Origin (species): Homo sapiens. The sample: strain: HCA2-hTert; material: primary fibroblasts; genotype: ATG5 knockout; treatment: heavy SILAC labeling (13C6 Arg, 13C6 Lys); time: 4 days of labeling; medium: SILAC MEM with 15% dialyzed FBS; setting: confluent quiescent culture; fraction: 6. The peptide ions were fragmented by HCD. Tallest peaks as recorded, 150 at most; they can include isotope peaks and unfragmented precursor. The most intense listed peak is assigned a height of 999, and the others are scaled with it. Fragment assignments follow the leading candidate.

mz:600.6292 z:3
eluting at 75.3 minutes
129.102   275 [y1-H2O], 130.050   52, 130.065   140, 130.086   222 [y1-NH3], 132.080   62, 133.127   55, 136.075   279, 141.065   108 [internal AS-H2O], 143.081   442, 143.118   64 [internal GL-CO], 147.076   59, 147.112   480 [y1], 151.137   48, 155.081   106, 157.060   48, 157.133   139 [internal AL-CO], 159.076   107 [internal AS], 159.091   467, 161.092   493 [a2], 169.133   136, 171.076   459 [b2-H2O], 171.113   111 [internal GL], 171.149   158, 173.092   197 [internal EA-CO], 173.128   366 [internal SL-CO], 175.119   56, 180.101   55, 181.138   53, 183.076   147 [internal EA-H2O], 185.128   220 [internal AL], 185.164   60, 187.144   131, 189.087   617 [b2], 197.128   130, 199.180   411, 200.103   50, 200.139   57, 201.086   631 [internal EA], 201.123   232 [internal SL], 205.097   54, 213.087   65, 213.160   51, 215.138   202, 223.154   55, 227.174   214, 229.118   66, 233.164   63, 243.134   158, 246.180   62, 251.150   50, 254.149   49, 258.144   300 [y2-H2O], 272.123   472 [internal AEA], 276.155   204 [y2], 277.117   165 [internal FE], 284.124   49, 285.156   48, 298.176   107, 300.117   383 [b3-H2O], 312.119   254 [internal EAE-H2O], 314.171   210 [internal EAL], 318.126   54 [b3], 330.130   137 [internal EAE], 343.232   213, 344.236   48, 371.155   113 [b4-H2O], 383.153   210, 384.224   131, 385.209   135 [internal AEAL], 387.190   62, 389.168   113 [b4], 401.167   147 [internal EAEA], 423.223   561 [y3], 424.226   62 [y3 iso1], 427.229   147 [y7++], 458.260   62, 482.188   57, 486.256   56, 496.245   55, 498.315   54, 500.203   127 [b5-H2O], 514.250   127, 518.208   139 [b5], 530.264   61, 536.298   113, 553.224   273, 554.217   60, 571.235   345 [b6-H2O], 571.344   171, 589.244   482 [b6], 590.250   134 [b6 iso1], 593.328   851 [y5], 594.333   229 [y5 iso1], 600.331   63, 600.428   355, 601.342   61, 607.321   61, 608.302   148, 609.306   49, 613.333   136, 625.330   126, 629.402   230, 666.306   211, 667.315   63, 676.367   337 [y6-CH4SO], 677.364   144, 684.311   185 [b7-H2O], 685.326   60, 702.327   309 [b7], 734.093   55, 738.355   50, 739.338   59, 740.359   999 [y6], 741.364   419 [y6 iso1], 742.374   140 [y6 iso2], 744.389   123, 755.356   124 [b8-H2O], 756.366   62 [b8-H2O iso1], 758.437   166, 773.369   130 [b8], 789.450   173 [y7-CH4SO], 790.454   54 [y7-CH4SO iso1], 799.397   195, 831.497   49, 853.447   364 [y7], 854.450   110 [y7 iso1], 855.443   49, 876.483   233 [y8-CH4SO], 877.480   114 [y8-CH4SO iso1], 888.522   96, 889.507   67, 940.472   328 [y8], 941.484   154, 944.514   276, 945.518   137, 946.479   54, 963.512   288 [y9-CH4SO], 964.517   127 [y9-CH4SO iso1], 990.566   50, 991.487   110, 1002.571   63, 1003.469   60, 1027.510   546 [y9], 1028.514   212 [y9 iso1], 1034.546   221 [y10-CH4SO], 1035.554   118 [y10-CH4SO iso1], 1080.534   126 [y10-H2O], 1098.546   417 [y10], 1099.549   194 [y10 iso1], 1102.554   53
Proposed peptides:
#1 STEAEALASSLM(ox)GLFEK - very high
From protein: Rab GDP dissociation inhibitor beta (GDI2, P50395); Organism: Homo sapiens; Neutral mass: 1798.866 Da